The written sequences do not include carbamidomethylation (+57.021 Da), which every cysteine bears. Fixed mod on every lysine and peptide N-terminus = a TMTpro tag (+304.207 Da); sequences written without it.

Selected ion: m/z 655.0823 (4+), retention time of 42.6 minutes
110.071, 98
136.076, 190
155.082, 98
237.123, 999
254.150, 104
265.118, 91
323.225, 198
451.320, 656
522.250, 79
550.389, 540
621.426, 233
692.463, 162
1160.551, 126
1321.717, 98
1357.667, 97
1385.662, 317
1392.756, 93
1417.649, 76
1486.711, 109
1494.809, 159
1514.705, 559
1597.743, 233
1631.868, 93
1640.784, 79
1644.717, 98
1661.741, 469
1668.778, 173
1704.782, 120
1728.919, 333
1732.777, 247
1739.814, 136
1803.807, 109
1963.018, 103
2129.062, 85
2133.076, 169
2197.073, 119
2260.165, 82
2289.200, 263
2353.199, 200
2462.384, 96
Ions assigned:
451.320  y1
550.389  y2
621.426  y3
136.076  imm(Y)
692.463  y4
254.150  internal PGV
110.071  imm(H)
Candidates: {"TYPGVM[Oxidation]HSSCPQEMAAVK": 0.30, "TYPGVMHSSCPQEM[Oxidation]AAVK": 0.25, "anything else": 0.45}
Localization is not certain.
Measured neutral mass: 2616.300 Da

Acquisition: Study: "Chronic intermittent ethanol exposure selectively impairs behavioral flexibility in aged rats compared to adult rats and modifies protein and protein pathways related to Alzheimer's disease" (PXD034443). This one is from Rattus norvegicus. Sample conditions: material: hippocampus; time: young adult (8 weeks old at start); tmt mix: ethanol gavage and water gavage rats; fraction: 3. Enzyme: trypsin. The instrument in this experiment was Q Exactive HF.